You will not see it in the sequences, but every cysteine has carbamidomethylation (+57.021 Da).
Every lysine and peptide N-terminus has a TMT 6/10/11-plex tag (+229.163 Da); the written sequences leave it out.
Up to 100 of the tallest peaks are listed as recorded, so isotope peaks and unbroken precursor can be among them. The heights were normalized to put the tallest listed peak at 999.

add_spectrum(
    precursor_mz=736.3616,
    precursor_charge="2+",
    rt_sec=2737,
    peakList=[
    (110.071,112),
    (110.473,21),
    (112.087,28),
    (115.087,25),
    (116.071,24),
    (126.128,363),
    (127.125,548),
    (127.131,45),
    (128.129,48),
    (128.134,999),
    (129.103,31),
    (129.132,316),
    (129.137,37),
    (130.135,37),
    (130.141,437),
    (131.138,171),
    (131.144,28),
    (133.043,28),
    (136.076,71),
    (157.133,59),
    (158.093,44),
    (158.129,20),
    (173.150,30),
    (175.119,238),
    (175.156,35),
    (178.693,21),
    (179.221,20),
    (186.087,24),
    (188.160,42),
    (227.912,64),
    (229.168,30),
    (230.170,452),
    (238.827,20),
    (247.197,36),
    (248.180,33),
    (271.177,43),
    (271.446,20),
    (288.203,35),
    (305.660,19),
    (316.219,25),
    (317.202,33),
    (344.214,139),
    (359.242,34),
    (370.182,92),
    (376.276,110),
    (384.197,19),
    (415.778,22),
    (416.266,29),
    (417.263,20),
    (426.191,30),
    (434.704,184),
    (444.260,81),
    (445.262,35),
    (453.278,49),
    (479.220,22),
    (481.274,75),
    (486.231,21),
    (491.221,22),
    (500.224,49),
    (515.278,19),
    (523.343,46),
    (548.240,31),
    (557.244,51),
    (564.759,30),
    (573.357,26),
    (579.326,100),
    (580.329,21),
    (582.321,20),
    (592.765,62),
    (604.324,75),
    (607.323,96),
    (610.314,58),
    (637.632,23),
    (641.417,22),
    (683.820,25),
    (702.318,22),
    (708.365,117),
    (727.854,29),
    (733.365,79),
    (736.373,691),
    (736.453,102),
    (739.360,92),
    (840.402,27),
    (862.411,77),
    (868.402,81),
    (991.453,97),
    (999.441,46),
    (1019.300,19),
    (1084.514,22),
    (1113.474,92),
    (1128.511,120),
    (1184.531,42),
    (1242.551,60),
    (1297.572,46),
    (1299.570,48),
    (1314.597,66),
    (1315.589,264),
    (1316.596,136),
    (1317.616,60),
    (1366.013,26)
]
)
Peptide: NHEEEMNALR, probability 0.99
Elemental formula: C57[13C]4H99N18[15N]O21S | Theoretical neutral mass: 1470.7088 Da | Matched intensity: 64% | Backbone bonds with an ion: 9 of 9 | Neutral mass: 1470.709 Da | Residues the ladder does not order: none
Fragment ions: 175.119 = y1, 288.203 = y2, 359.242 = y3, 604.324 = y5, 733.365 = y6, 862.411 = y7, 991.453 = y8, 1128.511 = y9, 564.759 = y9^2, 344.214 = b1, 481.274 = b2, 610.314 = b3, 739.360 = b4, 868.402 = b5, 434.704 = b5^2, 999.441 = b6, 500.224 = b6^2, 1113.474 = b7, 557.244 = b7^2, 1184.531 = b8, 592.765 = b8^2, 158.093 = y1-NH3, 271.177 = y2-NH3, 426.191 = b5-NH3^2, 491.221 = b6-H2O^2, 548.240 = b7-H2O^2, 316.219 = a1, 453.278 = a2, 582.321 = a3, 840.402 = a5, 727.854 = precursor-NH3^2, 186.087 = NA internal, 110.071 = imm. H, 112.087 = imm. R-NH3, 230.170 = intact tag, 126.128 = reporter ion, 127.125 = reporter ion, 127.131 = reporter ion, 128.129 = reporter ion, 128.134 = reporter ion, 129.132 = reporter ion, 129.137 = reporter ion, 130.135 = reporter ion, 130.141 = reporter ion, 131.138 = reporter ion, 131.144 = reporter ion

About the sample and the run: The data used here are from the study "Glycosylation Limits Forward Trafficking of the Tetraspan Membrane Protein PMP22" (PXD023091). The sample derives from Homo sapiens. Experimental condition: strain: HEK293; material: cell lysate; treatment: anti-myc co-immunoprecipitation (PMP22 bait); extract: anti-myc immunoprecipitate; method: TMT 6-plex, MudPIT LC-MS/MS. Proteolysis: trypsin. Fragmented by HCD.